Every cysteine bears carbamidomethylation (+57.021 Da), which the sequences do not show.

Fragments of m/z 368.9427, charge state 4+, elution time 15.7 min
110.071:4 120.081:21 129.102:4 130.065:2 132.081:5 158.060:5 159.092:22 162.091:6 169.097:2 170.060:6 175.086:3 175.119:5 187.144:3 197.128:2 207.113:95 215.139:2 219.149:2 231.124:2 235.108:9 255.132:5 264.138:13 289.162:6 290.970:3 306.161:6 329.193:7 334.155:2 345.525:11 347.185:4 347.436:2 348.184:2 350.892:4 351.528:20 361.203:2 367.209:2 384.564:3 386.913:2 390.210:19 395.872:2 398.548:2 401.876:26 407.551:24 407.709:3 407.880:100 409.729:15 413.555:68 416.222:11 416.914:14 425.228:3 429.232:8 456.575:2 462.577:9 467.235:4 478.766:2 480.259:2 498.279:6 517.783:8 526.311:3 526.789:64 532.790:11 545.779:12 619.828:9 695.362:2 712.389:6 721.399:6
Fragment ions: 110.07 is H immonium; 120.08 is F immonium; 159.09 is W immonium; 175.12 is y1; 207.11 is a2; 235.11 is b2; 255.13 is y5-H2O(2+); 264.14 is y5(2+); 289.16 is y3; 306.16 is FW-CO internal; 334.16 is FW internal; 347.19 is y12(4+); 347.44 is y12(4+) iso1; 351.53 is y10(3+); 367.21 is KHT internal; 390.21 is y4; 413.56 is y11(3+); 462.58 is y12(3+); 498.28 is y9(2+); 517.78 is y10-H2O(2+); 526.79 is y10(2+); 619.83 is y11(2+)
Peptide: SFWGSRPKHTGGR [99%]
Mods: none | Theoretical neutral mass: 1471.7433 Da | Intensity explained: 54% | Neutral mass: 1471.742 Da

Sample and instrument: The fragments were produced by HCD. The sample consists of synthetic peptides.